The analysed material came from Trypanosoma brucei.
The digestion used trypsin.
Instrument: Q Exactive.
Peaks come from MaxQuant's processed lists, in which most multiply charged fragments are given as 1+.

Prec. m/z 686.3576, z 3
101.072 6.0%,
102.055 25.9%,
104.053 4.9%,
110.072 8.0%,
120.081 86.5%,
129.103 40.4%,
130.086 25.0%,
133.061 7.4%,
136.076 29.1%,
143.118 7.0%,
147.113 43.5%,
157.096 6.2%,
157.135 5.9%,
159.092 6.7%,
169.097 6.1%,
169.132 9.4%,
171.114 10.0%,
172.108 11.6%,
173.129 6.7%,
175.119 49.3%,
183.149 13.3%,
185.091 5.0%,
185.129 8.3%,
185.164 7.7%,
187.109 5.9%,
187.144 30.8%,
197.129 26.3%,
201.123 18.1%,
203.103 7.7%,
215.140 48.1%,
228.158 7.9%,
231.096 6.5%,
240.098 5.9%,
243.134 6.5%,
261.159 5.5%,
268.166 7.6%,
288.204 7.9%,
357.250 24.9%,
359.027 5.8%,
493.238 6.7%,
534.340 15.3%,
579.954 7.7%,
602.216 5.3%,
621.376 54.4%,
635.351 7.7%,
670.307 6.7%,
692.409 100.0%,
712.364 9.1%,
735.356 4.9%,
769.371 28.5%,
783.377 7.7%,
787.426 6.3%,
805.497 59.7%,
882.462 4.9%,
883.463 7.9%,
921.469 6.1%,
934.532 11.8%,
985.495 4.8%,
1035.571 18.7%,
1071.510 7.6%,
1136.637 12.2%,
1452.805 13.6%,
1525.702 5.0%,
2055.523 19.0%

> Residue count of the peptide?
It contains 20 residues.

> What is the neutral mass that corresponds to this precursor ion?
Multiplying (m/z − 1.00728) by 3 gives a neutral mass of 2056.051 Da.

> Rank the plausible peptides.
LTAGGSSM[Oxidation]SLTTELASFVLR (very strong)

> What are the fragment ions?
* 175.119 = y1+ +R
* 288.204 = y2+ +L
* 534.340 = y4+ +FV
* 621.376 = y5+ +S
* 692.409 = y6+ +A
* 805.497 = y7+ +L
* 934.532 = y8+ +E
* 1035.571 = y9+ +T
* 1136.637 = y10+ +T
* 215.140 = b2+ +LT
* 197.129 = b2-H2O+
* 268.166 = b3-H2O+
* 187.144 = a2+
* 157.135 = internal LA-CO
* 173.129 = internal SL-CO
* 185.091 = internal TT-H2O
* 185.129 = internal LA
* 201.123 = internal SL
* 203.103 = internal TT
* 231.096 = internal TE
* 243.134 = internal EL
* 102.055 = imm E
* 104.053 = imm M
* 120.081 = imm F

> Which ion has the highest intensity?
m/z 692.409 represents y6+, namely the last 6 residues (ASFVLR), charge 1+.